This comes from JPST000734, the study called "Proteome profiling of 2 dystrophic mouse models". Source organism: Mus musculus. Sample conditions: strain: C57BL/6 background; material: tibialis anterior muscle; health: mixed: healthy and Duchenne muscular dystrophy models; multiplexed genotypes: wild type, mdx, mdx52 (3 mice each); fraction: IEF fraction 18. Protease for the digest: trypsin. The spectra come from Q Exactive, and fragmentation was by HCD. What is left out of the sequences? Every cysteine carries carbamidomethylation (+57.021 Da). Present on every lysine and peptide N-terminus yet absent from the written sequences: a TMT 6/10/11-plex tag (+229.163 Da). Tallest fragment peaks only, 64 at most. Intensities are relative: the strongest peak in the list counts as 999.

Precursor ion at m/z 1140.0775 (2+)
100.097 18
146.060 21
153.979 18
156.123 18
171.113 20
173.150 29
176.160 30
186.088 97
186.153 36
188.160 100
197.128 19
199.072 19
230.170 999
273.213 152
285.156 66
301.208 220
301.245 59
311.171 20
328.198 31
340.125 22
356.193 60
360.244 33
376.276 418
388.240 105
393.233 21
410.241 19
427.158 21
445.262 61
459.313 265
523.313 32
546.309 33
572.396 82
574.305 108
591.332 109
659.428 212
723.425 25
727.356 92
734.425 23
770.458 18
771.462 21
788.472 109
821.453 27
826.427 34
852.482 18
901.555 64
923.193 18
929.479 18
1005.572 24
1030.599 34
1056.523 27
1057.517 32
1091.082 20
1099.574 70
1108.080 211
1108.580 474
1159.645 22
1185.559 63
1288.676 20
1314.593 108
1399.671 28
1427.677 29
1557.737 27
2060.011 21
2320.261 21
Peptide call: ASGEH(ox)VTEEEIESLM(ox)K
Confidence: 75%
Measured neutral mass: 2278.140 Da
Ion assignments: 230.170 -> tag ion, 273.213 -> a1, 301.208 -> b1, 340.125 -> internal-GEH(ox), 360.244 -> a2, 376.276 -> y1, 388.240 -> b2, 427.158 -> internal-SGEH(ox), 445.262 -> b3, 459.313 -> y2-CH4SO, 523.313 -> y2, 546.309 -> a4, 572.396 -> y3-CH4SO, 574.305 -> b4, 659.428 -> y4-CH4SO, 723.425 -> y4, 727.356 -> b5, 788.472 -> y5-CH4SO, 826.427 -> b6, 901.555 -> y6-CH4SO, 1030.599 -> y7-CH4SO, 1056.523 -> b8, 1057.517 -> b8 isotope, 1108.080 -> precursor-CH4SO++, 1108.580 -> precursor-CH4SO++ isotope, 1159.645 -> y8-CH4SO, 1185.559 -> b9, 1314.593 -> b10, 1427.677 -> b11